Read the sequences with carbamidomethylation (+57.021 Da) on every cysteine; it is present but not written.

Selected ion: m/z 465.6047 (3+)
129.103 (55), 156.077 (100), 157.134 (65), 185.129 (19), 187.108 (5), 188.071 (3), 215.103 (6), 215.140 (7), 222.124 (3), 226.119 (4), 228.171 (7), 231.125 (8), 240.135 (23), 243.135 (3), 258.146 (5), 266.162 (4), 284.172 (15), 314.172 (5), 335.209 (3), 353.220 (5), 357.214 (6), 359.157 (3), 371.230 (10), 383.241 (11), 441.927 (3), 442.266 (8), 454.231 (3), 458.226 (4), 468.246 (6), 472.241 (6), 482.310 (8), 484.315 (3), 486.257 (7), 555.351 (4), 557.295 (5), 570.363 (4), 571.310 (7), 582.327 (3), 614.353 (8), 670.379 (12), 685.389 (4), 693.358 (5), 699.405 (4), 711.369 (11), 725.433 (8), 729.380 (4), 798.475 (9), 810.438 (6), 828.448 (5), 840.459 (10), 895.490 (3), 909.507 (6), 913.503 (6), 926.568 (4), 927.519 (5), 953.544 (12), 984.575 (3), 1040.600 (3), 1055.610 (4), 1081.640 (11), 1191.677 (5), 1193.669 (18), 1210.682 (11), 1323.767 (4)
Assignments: {"156.077": "y1", "284.172": "y2", "383.241": "y3", "482.310": "y4", "725.433": "y6", "840.459": "y7", "953.544": "y8", "1081.640": "y9", "1210.682": "y10", "1323.767": "y11", "441.927": "y11(3+)", "185.129": "b2", "314.172": "b3", "442.266": "b4", "555.351": "b5", "670.379": "b6", "798.475": "b7", "913.503": "b8", "266.162": "y2-18", "895.490": "b8-18", "157.134": "a2", "187.108": "DV-28 internal", "215.103": "DV internal", "215.140": "LE-28 internal", "228.171": "VK internal", "240.135": "EK-18 internal", "243.135": "LE internal", "258.146": "EK internal", "353.220": "LEK-18 internal", "357.214": "KLD internal", "359.157": "DKD internal", "371.230": "LEK internal", "458.226": "DKDV internal", "472.241": "LDKD internal", "484.315": "LEKL internal", "486.257": "EKLD internal"}
Ranked matches: {"ALEKLDKDVVKH": "almost certain, 99%"}
Chemical formula: C62H107N17O19; Theoretical neutral mass: 1393.7929 Da; Mass error: -0.5 ppm; Backbone bonds with an ion: 11 of 11; From protein: U3 small nucleolar RNA-associated protein 15 homolog (CELE_Y23H5B.5, Q9N477); Position in protein: 469-480; Organism: Caenorhabditis elegans; Measured neutral mass: 1393.792 Da; Specificity: one end was not made by the enzyme

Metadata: Sampled organism(s): Caenorhabditis elegans. Recorded for this sample: strain: syp-4::ha(ie29); gfp::cosa-1(meIs8); genotype: HA-tagged SYP-4, GFP-tagged COSA-1; material: meiotic nuclei from germline; time: young adult (48 hours after L1); medium: peptone-enriched nematode growth medium with E. coli OP50; treatment: bait: anti-HA antibody (SYP-4::HA); extract: anti-HA immunoprecipitation, in-gel digestion. The peptides come from proteins digested with chymotrypsin.